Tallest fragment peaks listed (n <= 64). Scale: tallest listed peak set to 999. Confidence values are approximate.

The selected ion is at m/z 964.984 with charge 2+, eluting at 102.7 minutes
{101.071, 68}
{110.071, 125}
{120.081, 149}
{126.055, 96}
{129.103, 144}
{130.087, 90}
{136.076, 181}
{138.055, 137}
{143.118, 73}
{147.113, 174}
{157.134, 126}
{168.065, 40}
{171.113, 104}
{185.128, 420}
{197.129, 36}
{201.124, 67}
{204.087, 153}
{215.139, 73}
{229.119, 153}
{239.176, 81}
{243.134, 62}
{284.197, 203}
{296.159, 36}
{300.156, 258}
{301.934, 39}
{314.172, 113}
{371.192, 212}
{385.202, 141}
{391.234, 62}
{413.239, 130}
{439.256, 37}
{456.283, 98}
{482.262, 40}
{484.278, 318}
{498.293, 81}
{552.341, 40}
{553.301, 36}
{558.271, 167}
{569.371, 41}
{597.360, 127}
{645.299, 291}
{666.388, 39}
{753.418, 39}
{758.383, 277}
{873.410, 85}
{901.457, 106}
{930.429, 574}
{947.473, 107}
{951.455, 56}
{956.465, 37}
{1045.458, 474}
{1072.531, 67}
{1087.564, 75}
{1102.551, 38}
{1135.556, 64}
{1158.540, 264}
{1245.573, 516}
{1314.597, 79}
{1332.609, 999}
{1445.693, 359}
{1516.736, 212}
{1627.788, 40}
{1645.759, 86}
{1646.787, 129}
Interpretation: LAVEALSSLDGDLSGRYY, probability 0.99
Elemental formula: C85H133N21O30; Intensity explained: 73%; Neutral mass: 1927.953 Da; Order not shown by the fragments: L1-A2, G15-Y18
Fragment matches: 136.08 immonium Y, 143.12 int(AV-CO), 157.13 a2, 171.11 int(AV), 185.13 b2, 201.12 int(LS), 229.12 int(VE), 284.20 b3, 296.16 int(EAL-H2O), 300.16 int(AVE), 314.17 int(EAL), 371.19 int(AVEA), 413.24 b4, 456.28 a5, 484.28 b5, 558.27 y4, 597.36 b6, 645.30 y5, 666.39 b7-H2O, 753.42 b8-H2O, 758.38 y6, 873.41 y7, 930.43 y8, 956.47 precursor-NH3++, 1045.46 y9, 1158.54 y10, 1245.57 y11, 1314.60 y12-H2O, 1332.61 y12, 1445.69 y13, 1516.74 y14, 1645.76 y15

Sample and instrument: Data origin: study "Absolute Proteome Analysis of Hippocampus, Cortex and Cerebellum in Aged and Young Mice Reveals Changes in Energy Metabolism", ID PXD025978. The material is from Mus musculus. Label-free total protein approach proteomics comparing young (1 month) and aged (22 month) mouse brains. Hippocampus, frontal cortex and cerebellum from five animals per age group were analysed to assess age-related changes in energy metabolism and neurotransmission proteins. The proteins were cleaved with trypsin. The instrument in this experiment was Q Exactive HF; ions were fragmented by HCD.